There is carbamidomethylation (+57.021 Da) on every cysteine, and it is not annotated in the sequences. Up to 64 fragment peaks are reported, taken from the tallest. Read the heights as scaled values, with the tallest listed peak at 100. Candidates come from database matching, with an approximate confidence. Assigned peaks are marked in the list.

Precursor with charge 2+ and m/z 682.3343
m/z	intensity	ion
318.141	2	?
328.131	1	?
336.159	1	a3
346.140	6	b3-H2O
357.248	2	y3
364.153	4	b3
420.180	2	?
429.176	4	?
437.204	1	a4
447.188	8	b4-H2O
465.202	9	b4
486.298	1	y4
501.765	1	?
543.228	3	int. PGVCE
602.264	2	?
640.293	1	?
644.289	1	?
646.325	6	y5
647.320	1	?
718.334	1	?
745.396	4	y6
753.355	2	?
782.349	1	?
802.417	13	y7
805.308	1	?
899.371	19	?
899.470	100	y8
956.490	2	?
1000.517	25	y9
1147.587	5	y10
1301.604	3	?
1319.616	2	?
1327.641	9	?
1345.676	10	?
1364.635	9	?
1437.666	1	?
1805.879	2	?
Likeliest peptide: ESFTPGVCEPIK 99%
PTMs: only the fixed ones
Monoisotopic mass: 1362.6490 Da
Precursor error: +3.7 ppm
Matched intensity: 71%
Backbone bonds with an ion: 8 of 11
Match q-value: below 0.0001
Precursor neutral mass: 1362.654 Da
Residues the ladder does not order: E1-S2, P10-K12

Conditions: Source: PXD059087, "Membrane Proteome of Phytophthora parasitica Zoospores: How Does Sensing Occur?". Sample organism: Phytophthora nicotianae. Recorded for this sample: material: zoospore flagella membrane fraction; time: zoospore stage; medium: V8 liquid medium, then 2% water agar for 7 days, zoospores released in water; extract: membrane-enriched (Mem-PER), SDS-PAGE gel band in-gel tryptic digest. The digest was prepared with trypsin. Instrument = timsTOF Pro.